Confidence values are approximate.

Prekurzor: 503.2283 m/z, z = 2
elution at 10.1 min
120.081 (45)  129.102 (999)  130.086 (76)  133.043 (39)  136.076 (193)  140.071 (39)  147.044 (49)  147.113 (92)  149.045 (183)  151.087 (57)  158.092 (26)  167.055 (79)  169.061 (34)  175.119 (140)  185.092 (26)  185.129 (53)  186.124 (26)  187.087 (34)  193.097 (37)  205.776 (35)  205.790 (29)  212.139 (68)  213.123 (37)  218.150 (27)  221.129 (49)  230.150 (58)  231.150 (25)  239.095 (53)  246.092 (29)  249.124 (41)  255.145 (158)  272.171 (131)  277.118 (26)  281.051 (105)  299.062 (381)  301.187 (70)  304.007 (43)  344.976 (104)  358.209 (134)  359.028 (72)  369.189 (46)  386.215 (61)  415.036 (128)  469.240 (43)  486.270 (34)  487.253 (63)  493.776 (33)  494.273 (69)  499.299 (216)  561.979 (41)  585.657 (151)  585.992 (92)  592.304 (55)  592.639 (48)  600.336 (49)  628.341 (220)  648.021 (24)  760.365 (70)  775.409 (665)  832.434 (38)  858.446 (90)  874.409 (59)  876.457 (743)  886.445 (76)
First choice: MNC(cam)LEGPGK (90%)
Mods: carbamidomethylation on C3; Molecular formula: C40H68N12O14S2; Calculated mass: 1004.4419 Da; Explained intensity: 25%; Cleavages seen: 7 of 8; Stretches of unproven order: P7-G8
Peak annotations: 129.102: y1-H2O, 130.086: y1-NH3, 133.043: Imm-C(cam), 147.113: y1, 186.124: y2-H2O, 246.092: b2, 301.187: y3, 358.209: y4, 469.240: y5-H2O, 487.253: y5, 600.336: y6, 760.365: y7, 874.409: y8

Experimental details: The biological material was derived from Homo sapiens. Single oocytes lysed in RapiGest, reduced with DTT, alkylated with iodoacetamide, digested with trypsin, desalted on StageTips; label-free LC-MS/MS on a Q Exactive HF. Conditions of this sample: material: oocyte (single cell); time: germinal vesicle stage; treatment: none (immature). Enzyme: trypsin. Spectra were acquired by HCD fragmentation; the instrument was Q Exactive HF.